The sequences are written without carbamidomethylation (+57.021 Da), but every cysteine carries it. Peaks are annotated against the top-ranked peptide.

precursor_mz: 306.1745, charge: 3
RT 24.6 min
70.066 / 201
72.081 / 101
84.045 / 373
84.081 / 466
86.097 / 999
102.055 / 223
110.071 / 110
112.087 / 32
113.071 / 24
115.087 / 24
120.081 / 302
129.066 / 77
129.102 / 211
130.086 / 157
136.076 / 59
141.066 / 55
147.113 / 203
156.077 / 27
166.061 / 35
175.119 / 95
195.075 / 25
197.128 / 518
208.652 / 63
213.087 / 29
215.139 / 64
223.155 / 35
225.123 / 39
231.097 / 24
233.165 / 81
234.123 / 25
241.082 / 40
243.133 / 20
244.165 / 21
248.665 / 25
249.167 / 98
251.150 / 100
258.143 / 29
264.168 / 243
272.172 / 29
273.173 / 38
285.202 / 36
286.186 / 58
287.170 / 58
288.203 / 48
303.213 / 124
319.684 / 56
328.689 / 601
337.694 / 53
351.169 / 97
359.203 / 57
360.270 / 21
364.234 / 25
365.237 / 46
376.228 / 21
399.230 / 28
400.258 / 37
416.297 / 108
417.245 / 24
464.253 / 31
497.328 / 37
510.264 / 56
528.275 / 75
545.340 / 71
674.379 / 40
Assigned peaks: 84.045 = Imm-E-H2O; 84.081 = Imm-K-NH3; 86.097 = Imm-L/I; 102.055 = a1+; 112.087 = Imm-R-NH3; 129.102 = y1-H2O+; 130.086 = y1-NH3+; 147.113 = y1+; 208.652 = y3++; 215.139 = a2+; 225.123 = b2-H2O+; 243.133 = b2+; 264.168 = y4-H2O++; 273.173 = y4++; 285.202 = y2-H2O+; 286.186 = y2-NH3+; 303.213 = y2+; 328.689 = y5-H2O++; 337.694 = y5++; 416.297 = y3+; 528.275 = int. EELR; 545.340 = y4+; 674.379 = y5+
What it could be:
  ELEELRK [75%]
  ELEEIRK [20%]
The I/L forms fit the peaks equally well.
Neutral mass: 915.502 Da

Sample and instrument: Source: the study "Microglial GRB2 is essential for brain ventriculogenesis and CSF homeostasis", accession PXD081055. The biological source of the sample is Mus musculus. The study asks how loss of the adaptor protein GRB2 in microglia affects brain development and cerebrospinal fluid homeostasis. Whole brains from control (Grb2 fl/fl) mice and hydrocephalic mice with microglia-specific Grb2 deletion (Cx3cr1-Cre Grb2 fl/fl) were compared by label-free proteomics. Conditions of this sample: material: whole brain; genotype: wild type (Grb2 fl/fl control). Digestion protease: trypsin. Instrument = Q Exactive Plus; fragmentation = HCD.